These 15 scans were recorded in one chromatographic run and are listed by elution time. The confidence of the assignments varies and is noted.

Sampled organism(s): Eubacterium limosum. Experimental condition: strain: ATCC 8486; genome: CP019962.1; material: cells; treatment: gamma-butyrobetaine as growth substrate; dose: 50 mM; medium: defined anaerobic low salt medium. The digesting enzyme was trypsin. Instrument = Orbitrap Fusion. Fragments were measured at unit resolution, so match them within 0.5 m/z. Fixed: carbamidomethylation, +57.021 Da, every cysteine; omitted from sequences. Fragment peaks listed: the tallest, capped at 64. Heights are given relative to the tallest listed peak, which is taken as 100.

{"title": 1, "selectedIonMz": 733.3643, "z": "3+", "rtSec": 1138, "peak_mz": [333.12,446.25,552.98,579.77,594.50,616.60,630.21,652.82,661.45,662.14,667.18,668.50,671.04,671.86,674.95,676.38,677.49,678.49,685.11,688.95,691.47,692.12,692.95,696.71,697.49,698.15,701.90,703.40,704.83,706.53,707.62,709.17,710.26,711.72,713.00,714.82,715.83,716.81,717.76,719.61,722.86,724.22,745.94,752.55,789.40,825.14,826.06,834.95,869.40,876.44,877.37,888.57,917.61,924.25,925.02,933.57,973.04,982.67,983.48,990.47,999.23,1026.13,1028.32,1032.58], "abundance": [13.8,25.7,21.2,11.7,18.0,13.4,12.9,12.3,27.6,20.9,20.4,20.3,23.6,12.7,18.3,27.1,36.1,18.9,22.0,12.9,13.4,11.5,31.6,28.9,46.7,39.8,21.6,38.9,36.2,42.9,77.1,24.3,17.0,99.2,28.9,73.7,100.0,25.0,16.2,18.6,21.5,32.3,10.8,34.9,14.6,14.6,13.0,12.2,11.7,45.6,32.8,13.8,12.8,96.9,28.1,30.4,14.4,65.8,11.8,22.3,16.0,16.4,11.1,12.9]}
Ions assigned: y3 333.12 | y4 446.25 | y6 676.38 | y7 789.40 | y8 876.44 | y10 1032.58 | y17++ 917.61 | y18++ 999.23 | b6 724.22 | b12++ 661.45 | b13++ 704.83 | b18++ 982.67 | b19++ 1026.13 | b14-H2O++ 752.55 | y8 13C 877.37
Interpretation: AEYACEQLEAGVSLETIVSK picked at isotope +1 (90%)
Formula: C94H153N23O35S
From protein: Uncharacterized protein (B2M23_11055, A0AAC9W3M9)
Residues: 412-431

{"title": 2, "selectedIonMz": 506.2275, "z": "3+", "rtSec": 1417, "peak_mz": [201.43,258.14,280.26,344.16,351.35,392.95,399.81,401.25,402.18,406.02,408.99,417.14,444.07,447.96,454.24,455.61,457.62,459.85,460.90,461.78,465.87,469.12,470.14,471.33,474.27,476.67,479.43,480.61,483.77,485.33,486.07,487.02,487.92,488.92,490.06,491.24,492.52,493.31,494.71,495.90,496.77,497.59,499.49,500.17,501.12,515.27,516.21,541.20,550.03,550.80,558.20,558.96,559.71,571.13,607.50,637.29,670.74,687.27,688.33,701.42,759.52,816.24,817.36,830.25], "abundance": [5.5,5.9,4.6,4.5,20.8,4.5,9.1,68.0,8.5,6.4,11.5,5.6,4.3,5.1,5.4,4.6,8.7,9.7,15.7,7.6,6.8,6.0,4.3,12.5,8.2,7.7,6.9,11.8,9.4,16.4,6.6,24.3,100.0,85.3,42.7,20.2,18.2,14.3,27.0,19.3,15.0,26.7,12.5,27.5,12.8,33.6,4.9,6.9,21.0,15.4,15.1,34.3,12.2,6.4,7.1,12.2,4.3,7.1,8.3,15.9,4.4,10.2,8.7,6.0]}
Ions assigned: y3 401.25 | y4 515.27 | y5 701.42 | y5++ 351.35 | y6 830.25 | y7++ 480.61 | y11++ 637.29 | b6 558.20 | b7 687.27 | b7++ 344.16 | b8 816.24 | b8++ 408.99 | b10++ 558.96 | b11++ 607.50 | b5-H2O 469.12 | b8-H2O++ 399.81 | y3 13C 402.18 | y4 13C 516.21
Interpretation: KDN[Deamidated]GAAEEWNPER (90%)
Formula: C63H93N19O25

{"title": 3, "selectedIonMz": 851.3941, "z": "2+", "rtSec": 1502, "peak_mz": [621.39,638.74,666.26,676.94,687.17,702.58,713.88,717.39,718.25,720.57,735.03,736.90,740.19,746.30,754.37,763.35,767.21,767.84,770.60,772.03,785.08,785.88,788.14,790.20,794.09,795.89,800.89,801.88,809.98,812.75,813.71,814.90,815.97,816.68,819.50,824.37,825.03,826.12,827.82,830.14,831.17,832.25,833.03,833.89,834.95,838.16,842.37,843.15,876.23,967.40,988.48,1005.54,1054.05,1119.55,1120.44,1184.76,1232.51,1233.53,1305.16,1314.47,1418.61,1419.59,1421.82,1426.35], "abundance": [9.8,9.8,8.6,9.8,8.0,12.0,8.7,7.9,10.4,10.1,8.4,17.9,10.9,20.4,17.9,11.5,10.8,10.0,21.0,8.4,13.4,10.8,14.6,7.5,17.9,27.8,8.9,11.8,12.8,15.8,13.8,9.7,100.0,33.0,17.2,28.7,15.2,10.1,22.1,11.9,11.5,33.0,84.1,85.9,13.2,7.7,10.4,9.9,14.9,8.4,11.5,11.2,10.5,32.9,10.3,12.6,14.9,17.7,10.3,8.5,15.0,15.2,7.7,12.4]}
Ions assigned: y6 718.25 | y7 819.50 | y8 876.23 | y9 1005.54 | y10 1119.55 | y11 1232.51 | y13 1418.61 | y15++ 815.97 | b10-NH3 967.40 | prec-H2O++ 842.37 | y10 13C 1120.44 | y13 13C 1419.59
Interpretation: APN[Deamidated]GELNEGTAEEIEK (90%); alternatively APNGELN[Deamidated]EGTAEEIEK (10%)
The peaks do not settle the modification site.
Formula: C70H112N18O31
From protein: AAA family ATPase (B2M23_08370, A0AAC9QU19)
Residues: 193-208

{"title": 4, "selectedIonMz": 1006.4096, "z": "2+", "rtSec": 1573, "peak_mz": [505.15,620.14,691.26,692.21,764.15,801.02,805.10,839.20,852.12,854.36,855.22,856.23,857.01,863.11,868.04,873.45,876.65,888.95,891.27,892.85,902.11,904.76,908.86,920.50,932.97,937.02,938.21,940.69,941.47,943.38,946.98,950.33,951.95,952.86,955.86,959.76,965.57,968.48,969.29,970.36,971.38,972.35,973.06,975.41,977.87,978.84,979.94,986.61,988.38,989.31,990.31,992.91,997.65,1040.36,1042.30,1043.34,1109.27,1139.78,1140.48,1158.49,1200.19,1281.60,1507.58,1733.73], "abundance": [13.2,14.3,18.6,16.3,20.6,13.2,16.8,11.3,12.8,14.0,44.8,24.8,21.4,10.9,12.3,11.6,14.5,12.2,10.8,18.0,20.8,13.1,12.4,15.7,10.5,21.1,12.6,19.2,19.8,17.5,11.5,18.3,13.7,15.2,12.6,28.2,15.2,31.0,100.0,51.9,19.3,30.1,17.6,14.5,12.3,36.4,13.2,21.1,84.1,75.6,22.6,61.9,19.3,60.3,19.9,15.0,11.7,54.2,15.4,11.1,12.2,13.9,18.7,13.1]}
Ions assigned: y4 505.15 | y5 620.14 | y6 691.26 | y7 854.36 | y8 969.29 | y9 1040.36 | b9 972.35 | b11 1158.49 | b14 1507.58 | b8-H2O 855.22 | b11-H2O 1140.48 | prec-H2O++ 997.65 | y8 13C 970.36
Interpretation: EGDNDENVVADYADQN[Deamidated]SR (75%); alternatively EGDNDENVVADYADQ[Deamidated]NSR (25%)
The peaks do not settle the modification site.
From protein: Amidophosphoribosyltransferase (B2M23_19160, A0AAC9W4N7)
Residues: 406-423

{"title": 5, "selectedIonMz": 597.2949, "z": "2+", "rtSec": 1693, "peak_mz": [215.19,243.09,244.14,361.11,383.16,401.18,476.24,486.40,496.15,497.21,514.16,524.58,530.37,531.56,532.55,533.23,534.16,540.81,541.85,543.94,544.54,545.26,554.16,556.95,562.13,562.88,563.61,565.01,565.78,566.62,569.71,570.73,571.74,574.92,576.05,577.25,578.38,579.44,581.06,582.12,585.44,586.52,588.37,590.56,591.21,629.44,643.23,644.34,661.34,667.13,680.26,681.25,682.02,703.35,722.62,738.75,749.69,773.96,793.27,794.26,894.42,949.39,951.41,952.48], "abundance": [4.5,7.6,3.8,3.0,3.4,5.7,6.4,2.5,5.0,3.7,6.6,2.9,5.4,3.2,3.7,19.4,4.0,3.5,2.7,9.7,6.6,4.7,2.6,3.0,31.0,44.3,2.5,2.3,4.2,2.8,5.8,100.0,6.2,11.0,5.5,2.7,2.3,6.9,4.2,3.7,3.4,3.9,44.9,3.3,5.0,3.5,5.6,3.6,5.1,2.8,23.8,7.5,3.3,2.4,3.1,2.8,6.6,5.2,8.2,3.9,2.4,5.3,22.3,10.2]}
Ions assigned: y3 361.11 | y5 533.23 | y6 680.26 | y7 793.27 | y8 894.42 | y9 951.41 | b2 243.09 | b4 401.18 | b5 514.16 | b6 661.34 | b4-H2O 383.16 | b5-H2O 496.15 | b6-H2O 643.23 | a2 215.19 | prec-H2O++ 588.37 | y5 13C 534.16 | y6 13C 681.25 | y7 13C 794.26 | y9 13C 952.48
Interpretation: IEGTLFGN[Deamidated]GER (95%)
Formula: C51H80N14O19

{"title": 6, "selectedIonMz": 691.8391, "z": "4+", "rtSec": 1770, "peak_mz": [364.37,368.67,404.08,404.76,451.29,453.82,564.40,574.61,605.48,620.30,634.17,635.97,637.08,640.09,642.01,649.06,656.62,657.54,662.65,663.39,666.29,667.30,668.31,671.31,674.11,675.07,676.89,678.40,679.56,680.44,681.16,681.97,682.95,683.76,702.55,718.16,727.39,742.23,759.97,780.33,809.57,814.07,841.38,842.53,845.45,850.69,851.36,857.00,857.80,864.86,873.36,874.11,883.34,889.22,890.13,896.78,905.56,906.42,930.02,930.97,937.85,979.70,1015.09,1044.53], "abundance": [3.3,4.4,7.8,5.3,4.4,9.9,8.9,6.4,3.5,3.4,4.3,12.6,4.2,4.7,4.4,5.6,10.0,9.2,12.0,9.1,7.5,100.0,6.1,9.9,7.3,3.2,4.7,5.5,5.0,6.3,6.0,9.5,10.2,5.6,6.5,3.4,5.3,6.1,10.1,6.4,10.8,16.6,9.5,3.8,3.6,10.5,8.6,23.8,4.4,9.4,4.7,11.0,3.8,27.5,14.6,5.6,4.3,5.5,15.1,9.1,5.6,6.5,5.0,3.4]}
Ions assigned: y3 451.29 | y4 564.40 | y12++ 759.97 | y13++ 809.57 | y15++ 930.02 | y16++ 979.70 | y17++ 1015.09 | y22+++ 857.00 | b9 906.42 | b9++ 453.82 | b19++ 1044.53 | y23+++ or b9-NH3 889.22
Interpretation: VPETN[Deamidated]GHAVIQVDEHGENCIILYR (90%)
Formula: C119H186N34O40S
From protein: Ribokinase (rbsK, A0ABT5URT5)
Residues: 84-107

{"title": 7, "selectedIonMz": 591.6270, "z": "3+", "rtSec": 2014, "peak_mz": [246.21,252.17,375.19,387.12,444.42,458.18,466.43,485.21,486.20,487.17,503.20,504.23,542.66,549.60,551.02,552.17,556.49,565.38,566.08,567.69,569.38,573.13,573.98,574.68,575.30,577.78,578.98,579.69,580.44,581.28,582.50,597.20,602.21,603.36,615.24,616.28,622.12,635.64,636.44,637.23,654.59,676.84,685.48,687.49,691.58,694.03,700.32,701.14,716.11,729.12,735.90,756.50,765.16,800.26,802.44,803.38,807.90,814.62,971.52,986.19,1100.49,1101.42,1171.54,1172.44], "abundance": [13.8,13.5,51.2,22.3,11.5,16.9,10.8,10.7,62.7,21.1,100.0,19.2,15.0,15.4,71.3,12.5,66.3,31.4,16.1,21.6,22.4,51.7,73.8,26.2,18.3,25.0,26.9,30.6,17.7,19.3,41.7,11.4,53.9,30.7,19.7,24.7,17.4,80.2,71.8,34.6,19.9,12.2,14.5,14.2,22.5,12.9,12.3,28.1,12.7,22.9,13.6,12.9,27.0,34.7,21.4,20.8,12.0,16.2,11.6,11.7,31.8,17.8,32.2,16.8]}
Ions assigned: y2 246.21 | y3 375.19 | y4 503.20 | y4++ 252.17 | y5 602.21 | y7 802.44 | y8++ 466.43 | y10++ 579.69 | y12++ 694.03 | b4 387.12 | b6 615.24 | b9 971.52 | b10 1100.49 | b10++ 551.02 | b11 1171.54 | b12++ 635.64 | b13++ 700.32 | b15++ 800.26 | y4-H2O 485.21 | b6-H2O 597.20 | b5 or b9++ 486.20 | y4 13C 504.23 | b10 13C 1101.42 | b11 13C 1172.44
Interpretation: VN[Deamidated]ATVENIEEAVQEAR (90%)
Formula: C73H121N21O30
From protein: Uncharacterized protein (B2M23_13120, A0AAC9W404)
Residues: 87-102

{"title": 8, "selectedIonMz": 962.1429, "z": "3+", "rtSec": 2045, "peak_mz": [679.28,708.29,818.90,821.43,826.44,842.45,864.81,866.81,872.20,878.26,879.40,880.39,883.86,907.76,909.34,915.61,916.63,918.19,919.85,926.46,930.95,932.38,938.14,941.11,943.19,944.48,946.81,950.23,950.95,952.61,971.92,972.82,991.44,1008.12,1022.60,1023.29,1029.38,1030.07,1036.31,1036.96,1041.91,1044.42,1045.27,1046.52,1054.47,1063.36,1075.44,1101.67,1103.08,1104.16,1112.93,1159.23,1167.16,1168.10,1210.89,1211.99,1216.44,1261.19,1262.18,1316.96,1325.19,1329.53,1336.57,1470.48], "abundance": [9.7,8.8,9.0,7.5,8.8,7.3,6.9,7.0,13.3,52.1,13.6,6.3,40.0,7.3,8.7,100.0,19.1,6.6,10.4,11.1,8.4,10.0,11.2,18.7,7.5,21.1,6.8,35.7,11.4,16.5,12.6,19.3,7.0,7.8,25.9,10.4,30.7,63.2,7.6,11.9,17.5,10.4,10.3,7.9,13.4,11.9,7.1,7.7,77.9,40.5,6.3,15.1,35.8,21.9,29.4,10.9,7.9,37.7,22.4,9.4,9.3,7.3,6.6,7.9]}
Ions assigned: y9 1046.52 | y16++ 866.81 | y17++ 915.61 | y18++ 971.92 | y19++ 1029.38 | y20++ 1103.08 | y21++ 1167.16 | y22++ 1210.89 | y23++ 1261.19 | y24++ 1325.19 | y24+++ 883.86 | b6 679.28 | b7 826.44 | b9 1054.47 | b17++ 919.85
Interpretation: AYQTSQFDLPICTGGVVDIEVEGEKK picked at isotope +1 (90%)
Formula: C126H199N31O44S
From protein: Aspartyl/glutamyl-tRNA(Asn/Gln) amidotransferase subunit B (gatB, A0ABT5UP60)
Residues: 89-114

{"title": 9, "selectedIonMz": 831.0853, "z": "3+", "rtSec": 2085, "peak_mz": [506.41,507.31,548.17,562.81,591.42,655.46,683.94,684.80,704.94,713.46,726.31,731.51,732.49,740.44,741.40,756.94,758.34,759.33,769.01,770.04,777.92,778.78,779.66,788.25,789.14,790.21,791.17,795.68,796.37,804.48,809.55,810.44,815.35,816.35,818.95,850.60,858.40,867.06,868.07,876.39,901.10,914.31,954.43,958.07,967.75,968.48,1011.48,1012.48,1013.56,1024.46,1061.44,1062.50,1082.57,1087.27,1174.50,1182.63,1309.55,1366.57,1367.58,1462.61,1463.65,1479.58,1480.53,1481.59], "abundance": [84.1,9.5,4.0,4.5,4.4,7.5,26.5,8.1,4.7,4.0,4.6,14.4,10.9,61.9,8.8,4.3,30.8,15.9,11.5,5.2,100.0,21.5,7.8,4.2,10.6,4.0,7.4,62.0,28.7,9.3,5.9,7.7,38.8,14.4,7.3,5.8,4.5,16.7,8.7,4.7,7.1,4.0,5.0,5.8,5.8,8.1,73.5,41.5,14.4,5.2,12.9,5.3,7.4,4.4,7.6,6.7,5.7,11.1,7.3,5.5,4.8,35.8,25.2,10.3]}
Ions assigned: y5 548.17 | y7 758.34 | y8 815.35 | y9 914.31 | y10 1011.48 | y10++ 506.41 | y11++ 562.81 | y12++ 591.42 | y14++ 704.94 | y15++ 769.01 | y16++ 850.60 | y17++ 901.10 | y18++ 958.07 | b7 791.17 | b8 954.43 | b9 1082.57 | b11 1309.55 | b11++ 655.46 | b12 1366.57 | b12++ 683.94 | b13 1479.58 | b13++ 740.44 | b14++ 789.14 | b16++ 867.06 | b13-NH3 1462.61 | b13-H2O++ 731.51 | y7 13C 759.33 | y8 13C 816.35 | y10 13C 1012.48 | b12 13C 1367.58 | b13-NH3 13C 1463.65 | b13 13C 1480.53
Interpretation: IDSPYNTYQNLGLPVGPICSPGK picked at isotope +1 (99%)
Formula: C111H172N28O35S
From protein: Endolytic murein transglycosylase (mltG, A0AAC9W284)
Residues: 426-448

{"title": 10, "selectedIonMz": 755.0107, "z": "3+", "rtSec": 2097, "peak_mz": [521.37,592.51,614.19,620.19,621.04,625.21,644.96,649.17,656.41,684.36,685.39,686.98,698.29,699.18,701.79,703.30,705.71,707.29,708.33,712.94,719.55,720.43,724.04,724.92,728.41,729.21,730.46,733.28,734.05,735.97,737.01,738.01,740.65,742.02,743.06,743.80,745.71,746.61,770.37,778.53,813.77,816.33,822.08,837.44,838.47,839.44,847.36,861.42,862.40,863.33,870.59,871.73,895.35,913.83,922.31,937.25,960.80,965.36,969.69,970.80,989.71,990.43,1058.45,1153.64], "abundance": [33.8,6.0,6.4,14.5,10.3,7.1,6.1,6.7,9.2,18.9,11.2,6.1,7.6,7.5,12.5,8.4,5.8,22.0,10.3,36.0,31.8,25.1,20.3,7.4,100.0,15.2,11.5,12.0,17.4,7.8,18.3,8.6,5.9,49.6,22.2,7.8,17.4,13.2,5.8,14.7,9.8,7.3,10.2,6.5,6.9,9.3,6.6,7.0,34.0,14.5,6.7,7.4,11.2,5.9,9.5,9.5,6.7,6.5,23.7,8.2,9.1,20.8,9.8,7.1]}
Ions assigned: y4 521.37 | y5 620.19 | y6 707.29 | y7 838.47 | y8 895.35 | y13++ 724.04 | y15++ 839.44 | y18++ 989.71 | b7 656.41 | b8 816.33 | b13++ 684.36 | b14++ 712.94 | b15++ 778.53 | b16++ 822.08 | b18++ 922.31 | b20++ 1058.45 | b17-H2O++ 862.40 | y6 13C 708.33
Interpretation: ALVGPFACSM[Oxidation]DMAGMSVTLCK picked at isotope +1 (50%); alternatively ALVGPFACSMDM[Oxidation]AGMSVTLCK picked at isotope +1 (35%)
The peaks do not settle the modification site.

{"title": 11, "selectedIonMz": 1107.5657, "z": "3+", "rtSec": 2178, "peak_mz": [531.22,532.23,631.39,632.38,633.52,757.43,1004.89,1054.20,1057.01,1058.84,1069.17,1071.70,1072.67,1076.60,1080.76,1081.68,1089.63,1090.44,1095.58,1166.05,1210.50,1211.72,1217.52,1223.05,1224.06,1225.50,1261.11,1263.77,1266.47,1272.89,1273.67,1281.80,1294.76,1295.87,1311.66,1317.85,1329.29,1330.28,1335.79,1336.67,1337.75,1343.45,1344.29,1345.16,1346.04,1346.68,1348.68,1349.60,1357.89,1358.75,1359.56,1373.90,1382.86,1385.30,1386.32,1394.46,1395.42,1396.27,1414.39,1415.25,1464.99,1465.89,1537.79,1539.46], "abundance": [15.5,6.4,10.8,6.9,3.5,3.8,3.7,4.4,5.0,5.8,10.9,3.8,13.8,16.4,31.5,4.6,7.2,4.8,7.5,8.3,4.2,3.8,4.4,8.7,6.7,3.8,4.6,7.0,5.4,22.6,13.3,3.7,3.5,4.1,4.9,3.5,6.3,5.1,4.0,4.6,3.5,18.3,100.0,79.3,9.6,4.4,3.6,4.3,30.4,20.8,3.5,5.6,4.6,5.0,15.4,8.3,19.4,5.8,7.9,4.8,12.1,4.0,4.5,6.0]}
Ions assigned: y5 531.22 | y10 1095.58 | y11 1210.50 | y12 1311.66 | y21++ 1166.05 | y22++ 1223.05 | y23++ 1272.89 | y24++ 1329.29 | y25++ 1357.89 | y26++ 1414.39 | y27++ 1464.99 | b25++ 1394.46 | b7-H2O 757.43 | a10 1076.60 | y5 13C 532.23
Interpretation: DKFTIGIVDDVTFTNLEVTDNIHTVPEGTK picked at isotope +2 (99%)
Formula: C147H232N36O51
From protein: Pyruvate:ferredoxin oxidoreductase (nifJ, A0AAC9W427)
Residues: 388-417

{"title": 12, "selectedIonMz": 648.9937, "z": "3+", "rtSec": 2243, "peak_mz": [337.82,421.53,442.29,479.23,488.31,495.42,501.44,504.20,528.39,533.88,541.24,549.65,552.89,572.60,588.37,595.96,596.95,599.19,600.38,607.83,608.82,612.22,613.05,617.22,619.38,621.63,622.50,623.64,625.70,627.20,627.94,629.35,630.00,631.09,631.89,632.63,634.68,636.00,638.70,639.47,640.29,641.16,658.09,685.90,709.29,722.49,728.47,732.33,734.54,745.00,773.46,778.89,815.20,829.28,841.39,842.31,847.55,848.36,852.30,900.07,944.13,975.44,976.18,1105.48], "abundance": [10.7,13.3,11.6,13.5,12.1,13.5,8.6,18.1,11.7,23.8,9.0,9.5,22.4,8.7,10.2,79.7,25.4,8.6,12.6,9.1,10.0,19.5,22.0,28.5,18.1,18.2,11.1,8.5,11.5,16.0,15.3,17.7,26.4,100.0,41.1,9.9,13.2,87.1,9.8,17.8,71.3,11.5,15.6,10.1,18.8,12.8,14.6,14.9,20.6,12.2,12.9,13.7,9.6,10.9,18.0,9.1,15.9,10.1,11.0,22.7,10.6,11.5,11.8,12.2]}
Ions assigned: y4 504.20 | y5 617.22 | y6 732.33 | y8 975.44 | y8++ 488.31 | y9++ 552.89 | y12++ 709.29 | y13++ 745.00 | b5 528.39 | b8 841.39 | b10++ 549.65 | b14++ 778.89 | b16++ 900.07 | y11-H2O++ 636.00 | b8 13C 842.31
Interpretation: LETIAEALEQN[Deamidated]DLDLEK (98%)
Formula: C83H137N19O34
From protein: Exodeoxyribonuclease 7 small subunit (xseB, A0A1H0LVB9)
Residues: 13-29

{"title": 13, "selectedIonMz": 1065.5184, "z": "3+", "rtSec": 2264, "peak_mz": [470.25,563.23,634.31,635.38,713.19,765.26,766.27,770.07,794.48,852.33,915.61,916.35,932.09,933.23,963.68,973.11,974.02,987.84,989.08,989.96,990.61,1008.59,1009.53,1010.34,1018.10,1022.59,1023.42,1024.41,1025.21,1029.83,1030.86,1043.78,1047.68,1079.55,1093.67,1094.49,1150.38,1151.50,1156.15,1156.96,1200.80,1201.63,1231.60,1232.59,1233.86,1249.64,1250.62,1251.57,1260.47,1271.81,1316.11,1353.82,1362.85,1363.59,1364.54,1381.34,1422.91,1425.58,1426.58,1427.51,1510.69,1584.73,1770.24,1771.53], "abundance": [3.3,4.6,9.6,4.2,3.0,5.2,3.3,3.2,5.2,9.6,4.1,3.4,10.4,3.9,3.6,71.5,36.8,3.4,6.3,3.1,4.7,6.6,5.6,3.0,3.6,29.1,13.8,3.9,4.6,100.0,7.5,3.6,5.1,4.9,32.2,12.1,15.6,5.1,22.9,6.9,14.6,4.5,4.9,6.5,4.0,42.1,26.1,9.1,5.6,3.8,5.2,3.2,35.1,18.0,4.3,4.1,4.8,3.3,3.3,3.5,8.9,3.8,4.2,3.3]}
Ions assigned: y4 563.23 | y5 634.31 | y6 765.26 | y7 852.33 | y9 1094.49 | y13 1425.58 | y17++ 915.61 | y18++ 973.11 | y19++ 1022.59 | y21++ 1093.67 | y22++ 1150.38 | y23++ 1200.80 | y26++ 1362.85 | b4 470.25 | b7 794.48 | b9 1008.59 | b10 1079.55 | b12 1249.64 | b15 1584.73 | b26++ 1316.11 | b29++ 1510.69 | b9-H2O 990.61 | b12-H2O 1231.60 | b12-NH3 1232.59 | y5 13C 635.38 | y6 13C 766.27 | b12 13C 1250.62 | y13 13C 1426.58
Interpretation: LENIPQVTIAAVN[Deamidated]GYALGGGCELSMACDIR picked at isotope +1 (90%)
Formula: C135H221N37O46S3

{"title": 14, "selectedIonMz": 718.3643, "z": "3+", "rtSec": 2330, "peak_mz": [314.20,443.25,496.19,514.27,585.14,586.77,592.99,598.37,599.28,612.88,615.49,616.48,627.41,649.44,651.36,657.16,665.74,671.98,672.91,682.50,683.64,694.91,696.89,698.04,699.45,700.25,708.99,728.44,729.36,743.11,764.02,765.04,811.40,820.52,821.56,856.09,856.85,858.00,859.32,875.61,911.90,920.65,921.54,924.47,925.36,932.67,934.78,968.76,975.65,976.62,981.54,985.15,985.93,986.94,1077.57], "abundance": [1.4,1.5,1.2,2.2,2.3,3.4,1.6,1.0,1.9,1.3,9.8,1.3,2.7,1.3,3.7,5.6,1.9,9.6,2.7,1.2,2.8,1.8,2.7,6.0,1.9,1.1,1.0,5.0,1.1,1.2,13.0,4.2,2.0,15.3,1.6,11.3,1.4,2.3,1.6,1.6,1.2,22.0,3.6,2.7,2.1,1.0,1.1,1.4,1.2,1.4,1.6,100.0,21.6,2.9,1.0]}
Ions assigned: y10++ 586.77 | y11++ 615.49 | y12++ 671.98 | y14++ 764.02 | y15++ 820.52 | y16++ 856.09 | y17++ 920.65 | y18++ 985.15 | y18+++ 657.16 | b5 514.27 | b6 627.41 | b9 924.47
Interpretation: AIEEAIALIGQ[Deamidated]ADEHLMEAK (45%)

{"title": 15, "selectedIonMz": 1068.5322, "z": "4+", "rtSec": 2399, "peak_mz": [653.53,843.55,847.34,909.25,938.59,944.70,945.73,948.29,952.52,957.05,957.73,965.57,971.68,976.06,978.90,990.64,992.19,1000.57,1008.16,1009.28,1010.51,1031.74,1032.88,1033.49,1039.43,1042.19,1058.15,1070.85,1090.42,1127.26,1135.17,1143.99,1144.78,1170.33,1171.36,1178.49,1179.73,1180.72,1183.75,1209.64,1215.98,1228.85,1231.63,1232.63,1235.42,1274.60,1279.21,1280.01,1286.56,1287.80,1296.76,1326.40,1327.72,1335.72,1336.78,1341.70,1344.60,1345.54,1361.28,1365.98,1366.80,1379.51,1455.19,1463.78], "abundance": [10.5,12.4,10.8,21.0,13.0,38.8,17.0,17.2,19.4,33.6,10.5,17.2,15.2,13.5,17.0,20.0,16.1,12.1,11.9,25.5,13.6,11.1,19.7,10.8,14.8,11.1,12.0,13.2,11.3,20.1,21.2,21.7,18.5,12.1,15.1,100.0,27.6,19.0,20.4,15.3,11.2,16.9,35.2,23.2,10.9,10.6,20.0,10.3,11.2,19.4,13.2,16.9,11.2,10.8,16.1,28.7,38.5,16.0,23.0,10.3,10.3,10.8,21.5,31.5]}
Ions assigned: y7 847.34 | y9 1090.42 | y11++ 653.53 | y21++ 1143.99 | y27++ 1463.78 | b11 1231.63 | b12 1344.60 | b17++ 957.05 | b20++ 1070.85 | b21++ 1127.26 | b12-NH3 1327.72 | b11 13C 1232.63 | b12 13C 1345.54
Interpretation: IPYGNTELTLELPDEQVAGVLNSNIGNLQSDQTEDDIVR picked at isotope +1 (90%)
Formula: C182H293N49O69
From protein: Lactate racemization operon protein LarA (B2M23_08290, A0AAC9QTJ0)
Residues: 5-43